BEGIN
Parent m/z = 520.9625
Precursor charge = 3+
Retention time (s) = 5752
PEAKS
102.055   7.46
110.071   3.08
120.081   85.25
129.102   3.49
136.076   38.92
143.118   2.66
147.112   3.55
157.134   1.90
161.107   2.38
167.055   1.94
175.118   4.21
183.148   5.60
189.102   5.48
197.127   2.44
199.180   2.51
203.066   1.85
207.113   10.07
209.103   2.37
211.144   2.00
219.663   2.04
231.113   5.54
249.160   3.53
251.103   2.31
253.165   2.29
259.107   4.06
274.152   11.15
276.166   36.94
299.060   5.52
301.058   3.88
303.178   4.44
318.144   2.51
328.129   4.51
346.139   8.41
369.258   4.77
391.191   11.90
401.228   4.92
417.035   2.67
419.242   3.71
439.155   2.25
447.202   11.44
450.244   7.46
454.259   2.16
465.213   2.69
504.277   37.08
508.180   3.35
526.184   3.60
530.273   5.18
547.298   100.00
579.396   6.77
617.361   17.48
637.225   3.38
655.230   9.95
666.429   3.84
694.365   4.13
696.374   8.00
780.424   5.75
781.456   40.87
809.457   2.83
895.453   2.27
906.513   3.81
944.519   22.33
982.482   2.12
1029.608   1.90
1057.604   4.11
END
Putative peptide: LRVPLSDYIIDTR (99%)
Elemental formula: C70H117N19O21
Monoisotopic mass: 1559.8671 Da
Precursor error: -0.9 ppm
Explained intensity: 39%
Fragment assignments: y1 175.118; y2 276.166; y3 391.191; y4 504.277; y5 617.361; y6 780.424; y7 895.453; y8 982.482; b3 369.258; b5 579.396; b6 666.429; b7 781.456; b8 944.519; b9 1057.604; b2-17 253.165; a9 1029.608; imm(Y) 136.076
Apparently also in the isolation window: HADDSEPLSMLAFK, charge 3, m/z 520.92; its peaks: y1 147.112; b2 209.103; b4 439.155; b6 655.230; y6 696.374; y7 809.457; y8 906.513

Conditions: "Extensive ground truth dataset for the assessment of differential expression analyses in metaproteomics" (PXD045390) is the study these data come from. The protease here was trypsin. Spectra were recorded on Orbitrap Exploris 480 using HCD fragmentation.